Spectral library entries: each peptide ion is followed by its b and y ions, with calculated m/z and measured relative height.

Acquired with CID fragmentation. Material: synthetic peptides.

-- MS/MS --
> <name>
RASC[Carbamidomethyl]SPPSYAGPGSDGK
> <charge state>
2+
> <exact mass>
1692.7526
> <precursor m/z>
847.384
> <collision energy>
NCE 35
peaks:
[315.1775,66] b3
[319.1612,63] y3
[406.1932,59] y4
[422.1925,9] b8 2+
[426.1983,27] y9 2+
[463.2147,59] y5
[475.2082,90] b4
[518.2407,49] y11 2+
[539.2427,20] b10 2+
[560.2675,358] y6
[562.2402,310] b5
[567.7535,61] b11 2+
[610.2831,39] y13 2+
[616.2798,26] b12 2+
[617.2889,601] y7
[659.2930,77] b6
[688.3066,349] b14 2+
[688.3260,349] y8
[690.2985,59] y14 2+
[733.8145,101] y15 2+
[745.8201,151] b15 2+
[756.3458,108] b7
[769.3330,311] y16 2+
[774.3308,116] b16 2+
[851.3893,25] y9
[938.4214,21] y10
[1006.4411,381] b9
[1035.4741,163] y11
[1077.4781,1000] b10
[1132.5270,356] y12
[1134.4996,795] b11
[1219.5590,57] y13
[1231.5525,11] b12
[1288.5739,77] b13
[1375.6060,120] b14
[1379.5896,30] y14
[1490.6328,869] b15
[1537.6587,31] y16
[1547.6543,131] b16

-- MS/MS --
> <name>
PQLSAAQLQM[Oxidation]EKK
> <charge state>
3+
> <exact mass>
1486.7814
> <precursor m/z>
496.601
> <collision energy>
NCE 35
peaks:
[147.1128,47] y1
[226.1186,229] b2
[275.2078,164] y2
[276.1465,35] y4 2+
[339.2027,84] b3
[340.1758,40] y5 2+
[396.7178,74] y6 2+
[404.2504,25] y3
[426.2347,43] b4
[460.7471,49] y7 2+
[531.7842,26] y9 2+
[551.2858,94] y4
[568.3090,98] b6
[575.3002,243] y10 2+
[631.8423,1000] y11 2+
[679.3444,246] y5
[696.3675,695] b7
[792.4284,143] y6
[809.4516,267] b8
[920.4870,33] y7
[937.5101,21] b9
[991.5241,3] y8
[1084.5455,2] b10
[1149.5933,3] y10
[1213.5881,7] b11

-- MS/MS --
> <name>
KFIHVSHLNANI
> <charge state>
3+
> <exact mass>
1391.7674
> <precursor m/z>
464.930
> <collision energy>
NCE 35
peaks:
[132.1019,13] y1
[195.1310,5] b3 2+
[246.1448,19] y2
[263.6605,10] b4 2+
[276.1707,10] b2
[313.1947,34] b5 2+
[317.1819,13] y3
[341.1876,13] y6 2+
[356.7107,27] b6 2+
[389.2547,17] b3
[425.2401,34] b7 2+
[431.2249,15] y4
[434.2378,26] y8 2+
[481.7822,35] b8 2+
[502.7672,26] y9 2+
[526.3137,89] b4
[538.8036,8] b9 2+
[544.3090,663] y5
[559.3093,30] y10 2+
[625.3820,15] b5
[632.8435,1000] y11 2+
[681.3679,26] y6
[712.4141,13] b6
[768.3999,3] y7
[849.4730,3] b7
[867.4683,1] y8
[962.5571,2] b8
[1004.5272,1] y9
[1076.6000,1] b9
[1147.6371,1] b10

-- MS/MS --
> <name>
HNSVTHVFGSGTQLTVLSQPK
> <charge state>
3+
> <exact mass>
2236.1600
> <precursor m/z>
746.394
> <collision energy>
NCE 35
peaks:
[230.1317,6] y4 2+
[244.1656,214] y2
[252.1091,99] b2
[270.1323,18] b5 2+
[336.2080,23] y6 2+
[338.6617,294] b6 2+
[339.1411,294] b3
[372.2242,118] y3
[388.1959,422] b7 2+
[438.2096,55] b4
[443.2738,25] y8 2+
[459.2562,329] y4
[461.7301,304] b8 2+
[490.2408,157] b9 2+
[507.3031,35] y9 2+
[533.7569,221] b10 2+
[539.2573,78] b5
[557.8270,40] y10 2+
[562.2676,152] b11 2+
[572.3402,512] y5
[586.3377,8] y11 2+
[612.7914,249] b12 2+
[658.3644,115] y13 2+
[671.4086,497] y6
[676.8207,701] b13 2+
[733.3628,1000] b14 2+
[772.4564,782] y7
[775.3846,463] b7
[781.4329,74] y15 2+
[783.8866,366] b15 2+
[833.4208,388] b16 2+
[885.5404,536] y8
[900.4861,108] y17 2+
[922.4530,127] b8
[950.0204,21] y18 2+
[979.4744,131] b9
[1013.5990,239] y9
[1046.0345,119] b20 2+
[1114.6466,154] y10
[1123.5280,61] b11
[1171.6681,139] y11
[1224.5756,35] b12
[1258.7002,70] y12
[1315.7216,173] y13
[1352.6342,5] b13
[1462.7900,176] y14
[1465.7183,17] b14
[1561.8584,25] y15
[1698.9174,2] y16

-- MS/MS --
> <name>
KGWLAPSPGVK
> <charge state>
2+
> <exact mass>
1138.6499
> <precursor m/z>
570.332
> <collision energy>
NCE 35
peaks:
[186.1237,55] b2
[244.1474,41] y5 2+
[246.1812,27] y2
[278.6657,1] b5 2+
[292.6738,5] y6 2+
[303.2027,21] y3
[327.1921,12] b6 2+
[328.1923,5] y7 2+
[372.2030,130] b3
[384.7343,3] y8 2+
[400.2554,447] y4
[419.2345,5] b8 2+
[447.7452,47] b9 2+
[477.7740,23] y9 2+
[485.2871,435] b4
[487.2875,66] y5
[497.2794,83] b10 2+
[506.2847,10] y10 2+
[556.3242,599] b5
[584.3402,885] y6
[653.3770,24] b6
[655.3774,1000] y7
[740.4090,287] b7
[768.4614,557] y8
[837.4617,10] b8
[894.4832,219] b9
[954.5407,295] y9
[993.5516,458] b10
[1011.5622,981] y10

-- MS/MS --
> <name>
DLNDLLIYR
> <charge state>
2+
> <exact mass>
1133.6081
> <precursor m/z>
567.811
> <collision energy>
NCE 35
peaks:
[175.1190,76] y1
[229.1183,193] b2
[282.6788,1] y4 2+
[338.1823,919] y2
[339.2209,88] y5 2+
[343.1612,114] b3
[396.7343,1] y6 2+
[451.2664,1000] y3
[453.7558,119] y7 2+
[458.1881,267] b4
[510.2979,32] y8 2+
[564.3504,54] y4
[571.2722,10] b5
[677.4344,282] y5
[684.3563,537] b6
[792.4614,285] y6
[797.4404,376] b7
[906.5043,746] y7
[960.5037,88] b8
[1019.5884,1] y8

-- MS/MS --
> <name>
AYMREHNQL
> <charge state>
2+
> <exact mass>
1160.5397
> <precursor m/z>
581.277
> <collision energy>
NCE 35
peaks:
[235.1077,19] b2
[260.1605,19] y2
[326.1496,1] b5 2+
[366.1482,3] b3
[374.2034,41] y3
[394.6790,17] b6 2+
[398.7067,19] y6 2+
[451.7005,118] b7 2+
[464.2269,70] y7 2+
[511.2623,37] y4
[515.7298,1000] b8 2+
[522.2493,41] b4
[545.7585,60] y8 2+
[640.3049,14] y5
[651.2919,54] b5
[788.3508,213] b6
[796.4060,61] y6
[902.3937,140] b7
[927.4465,43] y7
[1030.4523,5] b8
[1090.5099,1] y8

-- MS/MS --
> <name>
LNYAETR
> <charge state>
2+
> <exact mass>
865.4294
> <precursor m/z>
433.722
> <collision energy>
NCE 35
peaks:
[175.1190,12] y1
[228.1343,445] b2
[276.1666,126] y2
[320.1585,45] y5 2+
[377.1799,25] y6 2+
[391.1976,200] b3
[405.2092,271] y3
[462.2347,46] b4
[476.2463,385] y4
[591.2773,38] b5
[639.3097,1000] y5
[692.3250,6] b6
[753.3526,84] y6

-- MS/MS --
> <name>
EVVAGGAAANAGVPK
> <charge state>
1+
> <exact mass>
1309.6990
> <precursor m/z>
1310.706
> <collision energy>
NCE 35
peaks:
[399.2238,49] b4
[400.2554,20] y4
[456.2453,45] b5
[471.2926,105] y5
[513.2667,128] b6
[584.3038,219] b7
[585.3355,203] y6
[655.3409,179] b8
[656.3726,157] y7
[726.3781,218] b9
[727.4097,152] y8
[798.4468,77] y9
[840.4210,151] b10
[855.4683,97] y10
[911.4581,366] b11
[912.4897,250] y11
[968.4796,544] b12
[983.5269,267] y12
[1067.5480,1000] b13
[1082.5953,173] y13
[1164.6007,27] b14
[1181.6637,114] y14